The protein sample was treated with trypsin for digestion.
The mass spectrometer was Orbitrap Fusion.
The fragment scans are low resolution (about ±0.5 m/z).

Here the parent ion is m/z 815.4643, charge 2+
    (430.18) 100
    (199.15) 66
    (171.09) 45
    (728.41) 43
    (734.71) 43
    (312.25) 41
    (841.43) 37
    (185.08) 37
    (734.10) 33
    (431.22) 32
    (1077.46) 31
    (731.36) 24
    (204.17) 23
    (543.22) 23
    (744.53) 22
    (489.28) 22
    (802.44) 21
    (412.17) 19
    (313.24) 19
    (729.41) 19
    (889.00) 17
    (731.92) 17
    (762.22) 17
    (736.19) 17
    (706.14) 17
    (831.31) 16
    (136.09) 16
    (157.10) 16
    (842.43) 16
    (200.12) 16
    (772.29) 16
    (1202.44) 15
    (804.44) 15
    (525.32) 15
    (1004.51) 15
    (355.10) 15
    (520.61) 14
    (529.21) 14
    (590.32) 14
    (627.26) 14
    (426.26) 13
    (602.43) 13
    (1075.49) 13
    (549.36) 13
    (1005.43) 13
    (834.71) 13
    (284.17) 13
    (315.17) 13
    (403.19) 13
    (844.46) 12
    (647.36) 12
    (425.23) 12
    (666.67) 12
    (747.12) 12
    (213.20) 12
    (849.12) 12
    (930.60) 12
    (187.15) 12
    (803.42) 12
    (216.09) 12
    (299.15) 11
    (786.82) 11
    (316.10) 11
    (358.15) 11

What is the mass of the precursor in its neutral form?
It comes to 1628.914 Da, via (m/z − 1.00728) × 2.

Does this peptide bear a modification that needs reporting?
The answer is no.

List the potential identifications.
VVLVNTYIGQLPEGK
How sure: 99%
Next best: none

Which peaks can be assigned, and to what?
- 204.17: y2
- 430.18: y4
- 543.22: y5
- 728.41: y7
- 841.43: y8
- 1004.51: y9
- 199.15: b2
- 312.25: b3
- 525.32: b5
- 187.15: y2-NH3
- 315.17: y3-H2O
- 171.09: a2
- 284.17: a3
- 136.09: imm. Y
- 431.22: y4 isotope
- 729.41: y7 isotope
- 842.43: y8 isotope

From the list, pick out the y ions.
y2, y4, y5, y7, y8 and y9.

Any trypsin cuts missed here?
No.

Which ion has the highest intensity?
m/z 430.18 represents y4, namely the last 4 residues (PEGK), charge 1+.

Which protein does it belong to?
von Willebrand factor, type A (Tery_1244, Q116I2), residues 274 to 288.